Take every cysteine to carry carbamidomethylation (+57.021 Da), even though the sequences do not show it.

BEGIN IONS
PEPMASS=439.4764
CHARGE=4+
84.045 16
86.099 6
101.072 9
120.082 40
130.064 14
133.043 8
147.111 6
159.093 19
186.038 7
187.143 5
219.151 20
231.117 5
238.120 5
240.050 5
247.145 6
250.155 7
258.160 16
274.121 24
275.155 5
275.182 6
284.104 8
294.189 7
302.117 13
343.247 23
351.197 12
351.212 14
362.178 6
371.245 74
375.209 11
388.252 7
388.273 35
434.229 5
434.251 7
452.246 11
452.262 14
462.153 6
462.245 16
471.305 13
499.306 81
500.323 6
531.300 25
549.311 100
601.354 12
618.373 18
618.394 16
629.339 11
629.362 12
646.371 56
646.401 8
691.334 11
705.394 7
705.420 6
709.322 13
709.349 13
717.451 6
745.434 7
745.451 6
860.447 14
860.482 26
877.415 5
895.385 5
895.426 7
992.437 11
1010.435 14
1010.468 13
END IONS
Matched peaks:
y1 +K	147.111
y3 +GF	351.197
y4 +T	452.246
y5 +P	549.311
y5++	275.155
y6 +C	709.322
y7 +W	895.426
y8 +D	1010.435
b2 +RT	258.160
b3 +I	371.245
b4 +Q	499.306
b4++	250.155
b5 +F	646.371
b6 +V	745.434
b7 +D	860.447
y5-H2O	531.300
y6-H2O	691.334
y7-H2O	877.415
y8-H2O	992.437
b5-NH3	629.339
a3	343.247
a4	471.305
a5	618.373
internal FV-CO	219.151
internal FV	247.145
Q-NH3 immonium	84.045
L/I immonium	86.099
Q immonium	101.072
F immonium	120.082
C(cam) immonium	133.043
W immonium	159.093
Top candidate: RTIQFVDWCPTGFK - firm, 99%
Modified residues: only the fixed ones
Mass error: +8.8 ppm
Explained intensity: 65%
Bond coverage: 11 of 13
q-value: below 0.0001
Observed mass: 1753.876 Da

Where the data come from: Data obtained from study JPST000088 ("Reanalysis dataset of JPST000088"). Sampled organism(s): Homo sapiens. The peptides come from proteins digested with trypsin. Tandem mass spectra were obtained on TripleTOF 5600.